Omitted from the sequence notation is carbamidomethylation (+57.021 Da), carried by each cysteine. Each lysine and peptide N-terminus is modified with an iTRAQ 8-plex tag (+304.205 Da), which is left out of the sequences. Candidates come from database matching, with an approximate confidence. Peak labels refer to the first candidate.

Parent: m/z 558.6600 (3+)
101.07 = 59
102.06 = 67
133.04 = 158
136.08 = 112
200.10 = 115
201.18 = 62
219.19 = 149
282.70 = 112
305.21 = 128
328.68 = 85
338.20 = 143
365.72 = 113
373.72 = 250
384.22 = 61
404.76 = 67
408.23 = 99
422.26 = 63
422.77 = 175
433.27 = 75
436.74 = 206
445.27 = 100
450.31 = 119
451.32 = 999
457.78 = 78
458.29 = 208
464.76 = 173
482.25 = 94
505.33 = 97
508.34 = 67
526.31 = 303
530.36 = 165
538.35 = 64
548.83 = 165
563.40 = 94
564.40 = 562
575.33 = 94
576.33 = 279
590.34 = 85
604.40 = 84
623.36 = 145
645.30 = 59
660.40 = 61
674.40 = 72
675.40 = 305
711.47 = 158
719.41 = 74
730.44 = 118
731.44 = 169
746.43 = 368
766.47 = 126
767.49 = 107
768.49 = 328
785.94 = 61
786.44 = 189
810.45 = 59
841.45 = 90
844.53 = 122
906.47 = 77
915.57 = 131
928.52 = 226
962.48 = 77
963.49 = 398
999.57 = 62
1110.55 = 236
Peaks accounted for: {"immonium E": 102.06, "immonium C(cam)": 133.04, "y2^2": 282.70, "cleaved tag": 305.21, "y1": 451.32, "y5^2": 464.76, "y2": 564.40, "b3": 576.33, "b4": 675.40, "y3": 711.47, "b5": 746.43, "y4": 768.49, "b6": 906.47, "y5": 928.52, "b7": 963.49, "b8": 1110.55}
What it could be: {"AAEVACGFLK": "strong, 90%"}
Molecular formula: C61[13C]14H124N18[15N]2O20S; Precursor mass error: +8.9 ppm; Share of listed intensity explained: 46%; From protein: T-complex protein 1 subunit delta (PTTT1_LOCUS32567, A0A8J9TGA2); Precursor neutral mass: 1672.958 Da; Stretches of unproven order: A1-E3

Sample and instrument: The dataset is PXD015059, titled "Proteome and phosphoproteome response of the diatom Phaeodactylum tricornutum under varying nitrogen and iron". This one is from Phaeodactylum tricornutum. Experimental condition: material: cells. Peptides were produced with trypsin as the protease. Mass spectrometer: LTQ Orbitrap Velos.